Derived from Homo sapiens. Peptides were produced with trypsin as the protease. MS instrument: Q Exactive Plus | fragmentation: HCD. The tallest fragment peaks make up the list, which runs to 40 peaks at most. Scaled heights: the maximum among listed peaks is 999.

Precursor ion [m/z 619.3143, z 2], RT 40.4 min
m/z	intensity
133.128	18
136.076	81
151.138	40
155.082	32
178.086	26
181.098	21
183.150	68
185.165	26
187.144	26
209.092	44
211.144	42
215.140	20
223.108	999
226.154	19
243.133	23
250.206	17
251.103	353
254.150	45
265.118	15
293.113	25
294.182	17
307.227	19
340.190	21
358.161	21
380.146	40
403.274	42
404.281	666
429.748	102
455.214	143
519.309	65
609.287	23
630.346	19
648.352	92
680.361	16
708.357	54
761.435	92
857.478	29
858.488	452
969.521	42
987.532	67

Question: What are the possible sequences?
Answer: SYEPLEDPGVK(+4)
Chance of being right: 99%

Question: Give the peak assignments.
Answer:
m/z 133.13: y(1)-H2O
m/z 136.08: immonium Y
m/z 151.14: y(1)
m/z 155.08: int(PG)
m/z 183.15: int(PL-CO)
m/z 211.14: int(PL)
m/z 215.14: int(LE-CO)
m/z 223.11: a(2)
m/z 243.13: int(LE)
m/z 250.21: y(2)
m/z 251.10: b(2)
m/z 254.15: int(PGV)
m/z 265.12: int(YE-CO)
m/z 293.11: int(YE)
m/z 307.23: y(3)
m/z 358.16: int(LED)
m/z 380.15: b(3)
m/z 404.28: y(4)
m/z 429.75: y(8)^2
m/z 455.21: int(PLED)
m/z 519.31: y(5)
m/z 609.29: int(PLEDPG)
m/z 630.35: y(6)-H2O
m/z 648.35: y(6)
m/z 761.44: y(7)
m/z 858.49: y(8)
m/z 969.52: y(9)-H2O
m/z 987.53: y(9)

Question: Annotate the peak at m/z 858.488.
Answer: mz=858.488; ion=y(8); description=the last 8 residues (PLEDPGVK), charge 1+

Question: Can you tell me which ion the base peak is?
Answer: What appears at m/z 223.108 is a(2), namely the first 2 residues (SY), charge 1+, minus CO.